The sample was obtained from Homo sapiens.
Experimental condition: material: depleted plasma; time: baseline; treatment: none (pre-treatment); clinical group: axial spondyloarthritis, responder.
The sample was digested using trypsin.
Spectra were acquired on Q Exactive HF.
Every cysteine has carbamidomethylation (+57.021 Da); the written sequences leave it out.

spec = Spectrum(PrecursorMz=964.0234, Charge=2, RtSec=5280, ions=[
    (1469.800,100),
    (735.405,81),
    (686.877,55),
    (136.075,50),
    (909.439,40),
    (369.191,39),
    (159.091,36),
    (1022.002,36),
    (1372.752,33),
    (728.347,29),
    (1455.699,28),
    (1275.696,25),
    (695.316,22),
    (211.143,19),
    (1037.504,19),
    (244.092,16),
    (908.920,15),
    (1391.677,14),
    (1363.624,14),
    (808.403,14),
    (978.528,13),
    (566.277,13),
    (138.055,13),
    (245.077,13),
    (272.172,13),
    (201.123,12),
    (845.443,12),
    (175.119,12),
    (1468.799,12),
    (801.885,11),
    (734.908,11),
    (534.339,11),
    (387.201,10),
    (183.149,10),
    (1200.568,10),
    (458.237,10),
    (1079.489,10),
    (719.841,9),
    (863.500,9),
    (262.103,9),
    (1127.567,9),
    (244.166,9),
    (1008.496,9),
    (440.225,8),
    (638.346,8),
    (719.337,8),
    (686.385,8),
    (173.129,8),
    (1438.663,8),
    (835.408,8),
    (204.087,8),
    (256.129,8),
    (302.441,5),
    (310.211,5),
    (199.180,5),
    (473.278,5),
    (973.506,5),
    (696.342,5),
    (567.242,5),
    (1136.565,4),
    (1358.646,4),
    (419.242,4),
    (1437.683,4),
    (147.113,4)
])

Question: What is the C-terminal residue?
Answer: Arginine, symbol R.

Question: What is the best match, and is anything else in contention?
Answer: VTWAPPPSIDLTN[+0.9840]FLVR
Match probability: 0.95

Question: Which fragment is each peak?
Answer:
m/z 1469.800: y13
m/z 735.405: y13^2
m/z 686.877: y12^2
m/z 369.191: b3-H2O
m/z 159.091: W immonium
m/z 1372.752: y12
m/z 1275.696: y11
m/z 978.528: y8
m/z 201.123: b2
m/z 175.119: y1
m/z 534.339: y4
m/z 387.201: b3
m/z 458.237: b4
m/z 863.500: y7
m/z 440.225: b4-H2O
m/z 638.346: y11^2
m/z 173.129: a2

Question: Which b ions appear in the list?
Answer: b2, b3 and b4.

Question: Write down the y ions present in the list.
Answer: y1, y4, y7, y8, y11, y12 and y13.